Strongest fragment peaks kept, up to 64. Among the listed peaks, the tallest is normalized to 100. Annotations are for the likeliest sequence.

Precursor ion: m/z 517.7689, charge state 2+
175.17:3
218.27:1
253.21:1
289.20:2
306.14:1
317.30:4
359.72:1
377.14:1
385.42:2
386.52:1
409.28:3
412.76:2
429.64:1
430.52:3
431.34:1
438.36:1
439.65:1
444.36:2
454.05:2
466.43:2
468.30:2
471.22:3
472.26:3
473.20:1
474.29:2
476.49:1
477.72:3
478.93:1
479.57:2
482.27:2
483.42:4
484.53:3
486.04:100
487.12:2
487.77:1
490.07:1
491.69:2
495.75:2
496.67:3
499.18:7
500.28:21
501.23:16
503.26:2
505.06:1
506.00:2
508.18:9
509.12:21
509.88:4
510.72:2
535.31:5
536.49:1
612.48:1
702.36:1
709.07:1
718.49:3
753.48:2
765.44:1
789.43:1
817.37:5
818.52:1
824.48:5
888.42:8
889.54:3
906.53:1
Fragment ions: 317.30 y3, 482.27 b4-H2O, 500.28 b4, 509.12 parent-H2O++, 535.31 y5, 536.49 y5 isotope, 718.49 b6, 817.37 b7, 818.52 b7 isotope, 888.42 b8, 889.54 b8 isotope
Proposed peptide: LRDDAM(+15.99)VAK
Match probability: 98%
Modified residues: oxidation on M6; Formula: C42H75N13O15S; Calculated mass: 1033.5226 Da; Precursor mass error: +0.6 ppm; Explained intensity: 25%; Bonds covered: 4 of 8; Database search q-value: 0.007; Residues whose order the peaks leave open: L1-D4, A5-M6

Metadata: The study's record names Bathymodiolus thermophilus and Bathymodiolus azoricus. The sample: material: gill tissue. enzyme=trypsin. Fragment m/z values are accurate only to about 0.5.